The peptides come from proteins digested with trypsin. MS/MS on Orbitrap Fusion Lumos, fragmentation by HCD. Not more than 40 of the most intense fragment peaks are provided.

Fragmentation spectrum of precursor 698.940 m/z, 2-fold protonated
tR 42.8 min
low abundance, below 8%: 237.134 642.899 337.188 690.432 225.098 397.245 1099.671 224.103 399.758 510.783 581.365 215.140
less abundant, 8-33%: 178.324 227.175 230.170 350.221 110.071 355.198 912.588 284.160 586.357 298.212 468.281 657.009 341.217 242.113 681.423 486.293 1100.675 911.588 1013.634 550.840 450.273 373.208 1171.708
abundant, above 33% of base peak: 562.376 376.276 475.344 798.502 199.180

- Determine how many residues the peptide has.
  Length: 11 residues.

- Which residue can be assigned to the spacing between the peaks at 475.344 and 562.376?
  Here the gap is 87.032, a match for serine (S) with its residue mass of 87.032.

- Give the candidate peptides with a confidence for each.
  LLASTLVHSVK[+229.1629]
Assignment confidence: 99%

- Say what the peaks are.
  376.276  y1
475.344  y2
562.376  y3
798.502  y5
399.758  y5²⁺
911.588  y6
1099.671  y8
227.175  b2
298.212  b3
486.293  b5
681.423  y4-H2O
468.281  b5-H2O
581.365  b6-H2O
199.180  a2
690.432  prec-NH3²⁺
215.140  internal-TL
225.098  internal-HS
237.134  internal-VH
350.221  internal-LVH
373.208  internal-LAST
110.071  immonium H
230.170  whole tag

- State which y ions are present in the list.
  y1, y2, y3, y5, y6 and y8.

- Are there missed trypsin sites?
  No, none.